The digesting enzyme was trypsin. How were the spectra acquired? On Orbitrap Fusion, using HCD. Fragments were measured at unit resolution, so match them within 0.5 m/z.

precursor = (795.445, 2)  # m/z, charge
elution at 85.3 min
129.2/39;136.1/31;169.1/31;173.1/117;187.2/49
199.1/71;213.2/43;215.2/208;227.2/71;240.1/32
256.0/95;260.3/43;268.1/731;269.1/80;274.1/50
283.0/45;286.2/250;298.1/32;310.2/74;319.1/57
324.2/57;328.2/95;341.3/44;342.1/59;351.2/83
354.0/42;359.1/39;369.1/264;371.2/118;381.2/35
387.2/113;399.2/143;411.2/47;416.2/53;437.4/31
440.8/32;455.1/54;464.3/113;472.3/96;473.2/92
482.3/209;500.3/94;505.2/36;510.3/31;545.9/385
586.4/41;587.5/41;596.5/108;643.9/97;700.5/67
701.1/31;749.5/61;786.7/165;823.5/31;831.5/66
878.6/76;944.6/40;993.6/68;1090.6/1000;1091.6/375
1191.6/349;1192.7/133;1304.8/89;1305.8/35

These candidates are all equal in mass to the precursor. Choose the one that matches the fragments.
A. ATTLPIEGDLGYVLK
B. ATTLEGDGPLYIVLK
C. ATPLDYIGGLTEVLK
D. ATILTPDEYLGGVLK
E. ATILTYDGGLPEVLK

The answer is D. Count the b and y ions that match: 6 for A, 6 for B, 4 for C, 17 for D and 12 for E.

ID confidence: very high
Fragment assignments: 1090.6 [y10], 268.1 [b3-H2O], 545.9 [y10^2], 1091.6 [y10 isotope], 1191.6 [y11], 286.2 [b3], 482.3 [b5-H2O], 786.7 [prec-H2O^2], 399.2 [b4], 1192.7 [y11 isotope], 371.2 [a4], 173.1 [b2], 596.5 [y11^2], 643.9 [y12-H2O^2], 472.3 [a5], 500.3 [b5], 1304.8 [y12], 878.6 [y8], 993.6 [y9], 749.5 [y7], 416.2 [y4], 341.3 [y3-H2O], 260.3 [y2], 586.4 [y6], 129.2 [y1-H2O], 1305.8 [y12 isotope], 381.2 [b4-H2O], 136.1 [immonium Y], 823.5 [b8-H2O]